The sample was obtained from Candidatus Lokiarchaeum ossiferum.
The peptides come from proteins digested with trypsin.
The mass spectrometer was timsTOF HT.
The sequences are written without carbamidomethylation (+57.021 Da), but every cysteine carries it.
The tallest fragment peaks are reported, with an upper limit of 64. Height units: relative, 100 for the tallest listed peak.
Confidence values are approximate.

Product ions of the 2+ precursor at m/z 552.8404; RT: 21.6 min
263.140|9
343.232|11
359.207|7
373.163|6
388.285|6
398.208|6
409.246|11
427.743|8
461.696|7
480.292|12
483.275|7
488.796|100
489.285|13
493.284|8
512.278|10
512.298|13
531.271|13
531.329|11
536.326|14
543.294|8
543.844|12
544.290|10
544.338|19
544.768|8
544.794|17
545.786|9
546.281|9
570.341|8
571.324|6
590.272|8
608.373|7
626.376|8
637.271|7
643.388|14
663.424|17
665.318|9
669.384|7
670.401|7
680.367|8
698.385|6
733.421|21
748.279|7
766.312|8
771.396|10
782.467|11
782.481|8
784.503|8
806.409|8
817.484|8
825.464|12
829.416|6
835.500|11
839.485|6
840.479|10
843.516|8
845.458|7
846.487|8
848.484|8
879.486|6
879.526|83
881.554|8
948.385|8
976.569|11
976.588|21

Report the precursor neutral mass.
The calculation (m/z − 1.00728) × 2 returns 1103.666 Da.

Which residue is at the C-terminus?
Lysine, written K.

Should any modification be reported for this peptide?
None.

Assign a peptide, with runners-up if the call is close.
KPPLVQPTPK
How sure: 0.99
Not ruled out: none found

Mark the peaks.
{"782.48": "y7", "879.53": "y8", "976.59": "y9", "488.80": "y9++", "663.42": "b6", "843.52": "b8-H2O", "543.84": "p-H2O++", "544.34": "p-NH3++"}

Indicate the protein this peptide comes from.
VIT family protein (NEF87_004132, A0ABY6HYA2), residues 181 to 190.

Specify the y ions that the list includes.
y7, y8 and y9.

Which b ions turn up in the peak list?
b6.

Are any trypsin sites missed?
None.